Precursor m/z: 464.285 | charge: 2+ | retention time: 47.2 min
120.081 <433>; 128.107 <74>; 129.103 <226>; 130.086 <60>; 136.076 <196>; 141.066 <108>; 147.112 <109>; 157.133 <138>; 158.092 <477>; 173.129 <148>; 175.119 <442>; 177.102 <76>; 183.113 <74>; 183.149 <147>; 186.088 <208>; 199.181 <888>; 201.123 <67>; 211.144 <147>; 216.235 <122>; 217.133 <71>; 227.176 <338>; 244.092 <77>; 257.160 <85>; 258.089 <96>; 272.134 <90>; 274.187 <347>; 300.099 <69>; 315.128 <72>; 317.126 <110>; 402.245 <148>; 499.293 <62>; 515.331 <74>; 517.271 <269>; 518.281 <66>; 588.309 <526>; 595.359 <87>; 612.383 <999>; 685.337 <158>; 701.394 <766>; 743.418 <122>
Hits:
  LILAGGEVR, almost certain
PTMs: none
Formula: C41H74N12O12
Monoisotopic mass: 926.5549 Da
Matched intensity: 49%
Cleavages seen: 5 of 8
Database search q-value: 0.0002
Source protein: Glycerol-3-phosphate regulon repressor (glpR, B4EZN1)
Position in protein: 137-145
Fragment assignments:
mz,ion
158.09,y1-NH3
175.12,y1
199.18,a2
227.18,b2
244.09,int(GGE)
257.16,y2-NH3
274.19,y2
315.13,int(AGGE)
517.27,y5
588.31,y6
701.39,y7
Further peaks fit a co-eluting peptide: NAMPLLNR (2+, m/z 464.76): b2 186.09, b3 317.13, y3 402.25, y4 515.33, y5 612.38, y6 743.42

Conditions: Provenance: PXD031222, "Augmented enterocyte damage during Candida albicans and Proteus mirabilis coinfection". Organisms in this study: Candida albicans and Proteus mirabilis HI4320. The sample: strain: HI4320; medium: KBM cell culture medium; treatment: none (unconditioned medium); time: 5 h. Digestion enzyme: trypsin. Analysis was carried out on Q Exactive HF.